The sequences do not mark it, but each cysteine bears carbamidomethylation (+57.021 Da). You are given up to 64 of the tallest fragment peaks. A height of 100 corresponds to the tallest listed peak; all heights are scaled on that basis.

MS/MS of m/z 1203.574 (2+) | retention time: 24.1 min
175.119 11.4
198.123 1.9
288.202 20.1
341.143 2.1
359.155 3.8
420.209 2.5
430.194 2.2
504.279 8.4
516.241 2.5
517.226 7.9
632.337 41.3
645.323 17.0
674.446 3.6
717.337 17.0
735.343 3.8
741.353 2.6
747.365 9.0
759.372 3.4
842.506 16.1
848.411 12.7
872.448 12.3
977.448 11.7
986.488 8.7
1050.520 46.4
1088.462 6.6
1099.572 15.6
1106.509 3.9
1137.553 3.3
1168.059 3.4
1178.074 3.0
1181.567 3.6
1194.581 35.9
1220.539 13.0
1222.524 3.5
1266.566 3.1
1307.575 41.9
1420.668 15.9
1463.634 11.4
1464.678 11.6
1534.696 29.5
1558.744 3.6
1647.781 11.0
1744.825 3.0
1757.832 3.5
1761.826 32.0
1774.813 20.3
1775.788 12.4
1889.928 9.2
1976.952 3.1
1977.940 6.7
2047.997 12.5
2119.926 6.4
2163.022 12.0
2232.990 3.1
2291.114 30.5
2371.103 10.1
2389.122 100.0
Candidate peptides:
1. N[Deamidated]KDASKNLNLSNEETDQSEIR [99%]
Mods: deamidation on N1 | Chemical formula: C96H160N30O42 | Explained intensity: 63%
What each peak is: 175.119 (y1), 288.202 (y2), 341.143 (b3-H2O), 359.155 (b3), 430.194 (b4), 504.279 (y4), 517.226 (b5), 632.337 (y5), 645.323 (b6), 741.353 (b7-H2O), 747.365 (y6), 759.372 (b7), 848.411 (y7), 872.448 (b8), 977.448 (y8), 986.488 (b9), 1099.572 (b10), 1106.509 (y9), 1137.553 (y20-NH3 2+), 1194.581 (precursor-H2O 2+), 1220.539 (y10), 1307.575 (y11), 1420.668 (y12), 1534.696 (y13), 1558.744 (b14), 1647.781 (y14), 1761.826 (y15), 1774.813 (b16), 1889.928 (y16), 1976.952 (y17), 1977.940 (y17 isotope), 2047.997 (y18), 2163.022 (y19), 2291.114 (y20)

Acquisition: The biological source of the sample is Homo sapiens. Proteins were proteolysed with trypsin. MS2 spectra: HCD, acquired on Q Exactive.